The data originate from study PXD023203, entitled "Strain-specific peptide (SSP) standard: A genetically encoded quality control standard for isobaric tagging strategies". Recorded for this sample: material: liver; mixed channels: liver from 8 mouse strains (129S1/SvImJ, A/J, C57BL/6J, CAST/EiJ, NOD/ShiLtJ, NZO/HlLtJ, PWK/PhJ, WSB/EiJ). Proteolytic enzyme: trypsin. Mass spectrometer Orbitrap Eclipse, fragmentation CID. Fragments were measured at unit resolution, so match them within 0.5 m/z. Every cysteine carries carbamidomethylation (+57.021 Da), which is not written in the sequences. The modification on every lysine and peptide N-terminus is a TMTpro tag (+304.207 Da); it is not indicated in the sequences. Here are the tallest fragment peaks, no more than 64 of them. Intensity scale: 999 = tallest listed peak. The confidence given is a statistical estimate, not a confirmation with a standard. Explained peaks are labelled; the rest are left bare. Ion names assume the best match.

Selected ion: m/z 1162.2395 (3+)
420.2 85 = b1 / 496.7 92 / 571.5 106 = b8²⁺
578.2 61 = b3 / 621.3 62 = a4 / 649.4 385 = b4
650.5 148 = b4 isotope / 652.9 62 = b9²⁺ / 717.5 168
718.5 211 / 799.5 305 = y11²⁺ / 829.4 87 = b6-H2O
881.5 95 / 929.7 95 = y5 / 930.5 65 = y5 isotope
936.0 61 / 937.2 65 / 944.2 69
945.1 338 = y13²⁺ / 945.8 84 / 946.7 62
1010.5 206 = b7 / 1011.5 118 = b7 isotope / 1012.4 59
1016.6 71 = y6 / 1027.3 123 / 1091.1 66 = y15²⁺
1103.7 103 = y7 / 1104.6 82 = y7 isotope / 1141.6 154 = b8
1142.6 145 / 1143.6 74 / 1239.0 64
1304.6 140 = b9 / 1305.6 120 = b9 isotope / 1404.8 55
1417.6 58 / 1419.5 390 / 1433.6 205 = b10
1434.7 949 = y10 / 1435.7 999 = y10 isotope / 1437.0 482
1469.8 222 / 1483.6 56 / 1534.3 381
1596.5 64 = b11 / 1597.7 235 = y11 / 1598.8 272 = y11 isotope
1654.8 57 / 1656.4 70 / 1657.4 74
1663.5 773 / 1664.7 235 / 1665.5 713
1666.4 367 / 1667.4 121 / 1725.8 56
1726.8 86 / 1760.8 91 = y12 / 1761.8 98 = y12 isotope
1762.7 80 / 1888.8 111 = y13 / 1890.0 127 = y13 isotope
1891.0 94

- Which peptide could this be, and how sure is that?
  DTGAPTYMYEYQYYPSFSSPQRPK
Conf.: high, 99%

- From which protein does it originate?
  Carboxylesterase 1F (Ces1f, Q91WU0), residues 437 to 460.